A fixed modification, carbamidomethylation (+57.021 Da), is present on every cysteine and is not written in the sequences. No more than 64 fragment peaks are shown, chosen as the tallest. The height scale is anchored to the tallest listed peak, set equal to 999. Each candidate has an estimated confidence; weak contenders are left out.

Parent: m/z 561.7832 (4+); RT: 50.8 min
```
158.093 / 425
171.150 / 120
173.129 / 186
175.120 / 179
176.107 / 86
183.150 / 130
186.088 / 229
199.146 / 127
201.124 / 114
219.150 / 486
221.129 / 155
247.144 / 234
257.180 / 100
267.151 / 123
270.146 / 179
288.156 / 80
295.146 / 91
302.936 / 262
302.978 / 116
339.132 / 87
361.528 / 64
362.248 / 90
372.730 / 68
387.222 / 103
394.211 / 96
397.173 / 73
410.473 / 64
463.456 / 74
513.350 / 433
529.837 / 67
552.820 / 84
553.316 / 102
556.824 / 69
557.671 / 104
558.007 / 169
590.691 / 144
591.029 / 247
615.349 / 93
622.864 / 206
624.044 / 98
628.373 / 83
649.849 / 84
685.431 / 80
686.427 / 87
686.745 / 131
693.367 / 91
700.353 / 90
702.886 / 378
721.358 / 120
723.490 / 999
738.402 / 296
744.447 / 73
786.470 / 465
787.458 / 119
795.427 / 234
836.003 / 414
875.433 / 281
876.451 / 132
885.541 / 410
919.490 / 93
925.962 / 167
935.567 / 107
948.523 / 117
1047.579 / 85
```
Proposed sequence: VFFTCNACGESVKKIQVEK (0.99)
Monoisotopic mass: 2243.1079 Da; Error: -1.9 ppm; Matched intensity: 23%; Bonds covered: 9 of 18; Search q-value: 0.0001; Stretches of unproven order: V1-F2, G9-E10, S11-K13, K14-K19
Peaks accounted for:
a2: 219.150
b2: 247.144
y6²⁺: 372.730
b3: 394.211
y9²⁺: 529.837
y11²⁺: 622.864
y12²⁺: 702.886
y13²⁺: 738.402
y6: 744.447
y14²⁺: 795.427
y15²⁺: 875.433
y16²⁺: 925.962

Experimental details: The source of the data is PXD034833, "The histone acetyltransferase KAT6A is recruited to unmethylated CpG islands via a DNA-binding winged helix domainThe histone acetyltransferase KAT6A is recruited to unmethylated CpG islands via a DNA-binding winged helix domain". Sample species: Homo sapiens. Recorded for this sample: strain: HEK293; material: cells; extract: FLAG immunoprecipitation. The peptides come from proteins digested with trypsin. The instrument was Q Exactive HF, and the fragmentation method was HCD.